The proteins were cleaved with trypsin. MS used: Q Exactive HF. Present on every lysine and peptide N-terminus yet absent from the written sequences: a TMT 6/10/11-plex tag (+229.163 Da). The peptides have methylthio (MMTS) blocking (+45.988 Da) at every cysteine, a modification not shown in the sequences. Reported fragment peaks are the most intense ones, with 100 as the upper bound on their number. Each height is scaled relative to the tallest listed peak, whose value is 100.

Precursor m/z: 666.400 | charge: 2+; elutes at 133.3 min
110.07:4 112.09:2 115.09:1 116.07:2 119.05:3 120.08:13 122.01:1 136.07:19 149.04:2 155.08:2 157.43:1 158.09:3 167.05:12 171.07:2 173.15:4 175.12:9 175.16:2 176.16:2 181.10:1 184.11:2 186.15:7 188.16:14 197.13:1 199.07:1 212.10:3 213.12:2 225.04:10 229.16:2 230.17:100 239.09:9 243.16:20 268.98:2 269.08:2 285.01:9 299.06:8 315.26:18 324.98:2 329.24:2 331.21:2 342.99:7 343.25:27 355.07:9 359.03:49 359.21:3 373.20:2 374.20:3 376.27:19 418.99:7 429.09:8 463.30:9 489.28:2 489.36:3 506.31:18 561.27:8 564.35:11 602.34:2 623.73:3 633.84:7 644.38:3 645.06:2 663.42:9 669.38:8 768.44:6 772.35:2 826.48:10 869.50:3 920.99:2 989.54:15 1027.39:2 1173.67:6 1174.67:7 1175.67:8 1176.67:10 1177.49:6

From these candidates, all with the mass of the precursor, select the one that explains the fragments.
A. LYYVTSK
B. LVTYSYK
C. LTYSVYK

Candidate A: LYYVTSK.

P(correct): 99%
Labelled peaks: 230.17 whole tag | 343.25 b1 | 376.27 y1 | 136.07 immonium Y | 506.31 b2 | 315.26 a1 | 989.54 y6 | 564.35 y3 | 826.48 y5 | 663.42 y4 | 463.30 y2 | 669.38 b3 | 768.44 b4 | 869.50 b5